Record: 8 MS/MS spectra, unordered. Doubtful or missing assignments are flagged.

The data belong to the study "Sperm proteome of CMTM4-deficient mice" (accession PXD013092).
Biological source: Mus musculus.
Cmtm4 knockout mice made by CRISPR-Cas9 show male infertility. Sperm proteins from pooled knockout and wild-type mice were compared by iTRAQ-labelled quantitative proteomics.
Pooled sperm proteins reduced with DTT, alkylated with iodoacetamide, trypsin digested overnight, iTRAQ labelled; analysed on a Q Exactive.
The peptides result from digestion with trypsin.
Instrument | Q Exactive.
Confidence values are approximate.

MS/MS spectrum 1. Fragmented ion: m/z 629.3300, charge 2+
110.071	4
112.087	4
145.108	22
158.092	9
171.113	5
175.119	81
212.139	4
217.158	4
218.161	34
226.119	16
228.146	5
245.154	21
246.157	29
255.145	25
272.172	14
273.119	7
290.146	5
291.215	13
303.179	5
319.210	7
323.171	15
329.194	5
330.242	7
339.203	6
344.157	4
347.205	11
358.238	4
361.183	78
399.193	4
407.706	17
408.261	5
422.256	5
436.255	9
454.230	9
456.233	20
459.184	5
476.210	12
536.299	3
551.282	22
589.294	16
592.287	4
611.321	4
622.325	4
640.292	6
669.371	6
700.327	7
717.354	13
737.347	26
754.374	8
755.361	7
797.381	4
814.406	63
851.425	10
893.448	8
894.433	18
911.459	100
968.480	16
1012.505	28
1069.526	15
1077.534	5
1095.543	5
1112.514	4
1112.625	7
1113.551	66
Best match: unassigned

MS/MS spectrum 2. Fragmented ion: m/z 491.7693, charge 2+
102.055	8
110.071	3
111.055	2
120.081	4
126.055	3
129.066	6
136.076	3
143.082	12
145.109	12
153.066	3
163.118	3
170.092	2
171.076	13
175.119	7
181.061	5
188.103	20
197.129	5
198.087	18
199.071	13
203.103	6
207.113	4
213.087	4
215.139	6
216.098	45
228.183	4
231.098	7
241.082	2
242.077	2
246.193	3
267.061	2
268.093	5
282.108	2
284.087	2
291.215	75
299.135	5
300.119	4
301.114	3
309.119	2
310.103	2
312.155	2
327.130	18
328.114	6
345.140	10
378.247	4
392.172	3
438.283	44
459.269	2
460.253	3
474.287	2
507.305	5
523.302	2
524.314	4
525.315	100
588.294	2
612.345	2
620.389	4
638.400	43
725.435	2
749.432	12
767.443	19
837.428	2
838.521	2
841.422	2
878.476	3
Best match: [Acetyl]-NSTLFSK[iTRAQ4plex] (0.35)
Fragment annotation:
ion	m/z
imm. F	120.08
a1	129.07
intact tag	145.11
TL-H2O internal	197.13
TL internal	215.14
a2	216.10
y1	291.22
b3-H2O	327.13
b3-NH3	328.11
b3	345.14
y2	378.25
y3-H2O	507.31
y3	525.32
y4-H2O	620.39
y4	638.40

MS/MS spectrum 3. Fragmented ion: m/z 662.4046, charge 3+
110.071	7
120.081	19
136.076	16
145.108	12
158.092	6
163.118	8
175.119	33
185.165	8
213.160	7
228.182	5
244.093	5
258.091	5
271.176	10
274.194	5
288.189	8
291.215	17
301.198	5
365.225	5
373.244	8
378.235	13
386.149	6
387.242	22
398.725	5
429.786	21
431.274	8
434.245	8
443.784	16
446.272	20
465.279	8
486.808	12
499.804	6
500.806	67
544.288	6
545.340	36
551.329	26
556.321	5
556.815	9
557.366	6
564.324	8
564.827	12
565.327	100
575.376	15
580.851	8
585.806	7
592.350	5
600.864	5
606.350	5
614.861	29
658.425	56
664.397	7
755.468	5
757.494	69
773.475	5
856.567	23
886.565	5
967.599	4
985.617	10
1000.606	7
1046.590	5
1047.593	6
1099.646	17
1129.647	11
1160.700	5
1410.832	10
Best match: no peptide assigned

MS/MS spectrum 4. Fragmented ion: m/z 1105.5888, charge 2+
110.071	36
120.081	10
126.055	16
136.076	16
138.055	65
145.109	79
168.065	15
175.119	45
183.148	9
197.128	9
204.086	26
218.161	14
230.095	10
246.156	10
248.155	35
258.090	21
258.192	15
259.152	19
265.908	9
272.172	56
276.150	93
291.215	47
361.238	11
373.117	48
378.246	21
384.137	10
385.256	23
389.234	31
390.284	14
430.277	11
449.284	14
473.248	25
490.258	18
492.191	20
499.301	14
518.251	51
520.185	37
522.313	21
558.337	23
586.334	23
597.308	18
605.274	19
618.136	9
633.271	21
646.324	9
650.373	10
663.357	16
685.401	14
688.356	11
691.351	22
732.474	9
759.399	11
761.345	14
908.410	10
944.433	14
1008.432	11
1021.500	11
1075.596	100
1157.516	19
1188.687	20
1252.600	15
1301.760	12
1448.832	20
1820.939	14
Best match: no peptide assigned

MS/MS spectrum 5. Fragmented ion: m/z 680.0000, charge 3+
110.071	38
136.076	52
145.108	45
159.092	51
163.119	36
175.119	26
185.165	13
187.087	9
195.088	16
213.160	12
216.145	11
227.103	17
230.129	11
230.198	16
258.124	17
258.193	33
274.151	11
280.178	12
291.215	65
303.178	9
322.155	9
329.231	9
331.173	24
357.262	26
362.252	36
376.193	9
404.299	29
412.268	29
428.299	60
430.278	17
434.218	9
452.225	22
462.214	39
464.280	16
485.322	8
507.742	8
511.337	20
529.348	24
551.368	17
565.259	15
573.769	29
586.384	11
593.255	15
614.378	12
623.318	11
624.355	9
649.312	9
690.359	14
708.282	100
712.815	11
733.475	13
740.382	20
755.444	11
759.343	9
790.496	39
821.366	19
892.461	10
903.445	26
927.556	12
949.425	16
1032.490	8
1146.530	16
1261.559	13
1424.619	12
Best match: not identified

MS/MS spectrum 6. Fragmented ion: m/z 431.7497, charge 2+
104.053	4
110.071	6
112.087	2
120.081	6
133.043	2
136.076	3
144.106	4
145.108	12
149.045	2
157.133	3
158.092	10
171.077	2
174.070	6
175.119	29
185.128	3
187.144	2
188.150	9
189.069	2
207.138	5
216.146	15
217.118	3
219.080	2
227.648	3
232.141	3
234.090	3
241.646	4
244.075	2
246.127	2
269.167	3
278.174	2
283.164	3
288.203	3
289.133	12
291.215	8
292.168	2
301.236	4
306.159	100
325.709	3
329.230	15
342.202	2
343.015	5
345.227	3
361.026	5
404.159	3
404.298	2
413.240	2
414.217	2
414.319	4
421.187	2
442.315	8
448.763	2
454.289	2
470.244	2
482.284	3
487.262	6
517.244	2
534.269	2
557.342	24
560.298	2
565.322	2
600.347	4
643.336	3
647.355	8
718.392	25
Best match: not identified

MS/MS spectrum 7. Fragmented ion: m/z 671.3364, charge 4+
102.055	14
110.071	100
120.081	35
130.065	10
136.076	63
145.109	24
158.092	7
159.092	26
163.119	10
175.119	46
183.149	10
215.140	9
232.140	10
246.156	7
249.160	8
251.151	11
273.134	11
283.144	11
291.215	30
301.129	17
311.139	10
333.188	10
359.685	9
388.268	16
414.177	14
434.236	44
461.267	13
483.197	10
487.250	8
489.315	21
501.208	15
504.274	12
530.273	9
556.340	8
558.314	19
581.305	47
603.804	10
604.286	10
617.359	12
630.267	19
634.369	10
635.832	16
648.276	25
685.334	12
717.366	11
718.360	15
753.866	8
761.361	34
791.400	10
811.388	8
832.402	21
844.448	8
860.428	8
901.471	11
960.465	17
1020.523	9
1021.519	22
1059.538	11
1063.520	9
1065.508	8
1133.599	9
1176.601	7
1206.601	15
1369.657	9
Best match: not identified

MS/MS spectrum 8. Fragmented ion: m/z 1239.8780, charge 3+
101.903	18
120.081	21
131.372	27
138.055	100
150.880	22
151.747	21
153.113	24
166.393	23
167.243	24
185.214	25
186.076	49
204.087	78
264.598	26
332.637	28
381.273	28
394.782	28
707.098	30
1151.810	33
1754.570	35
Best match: no reliable match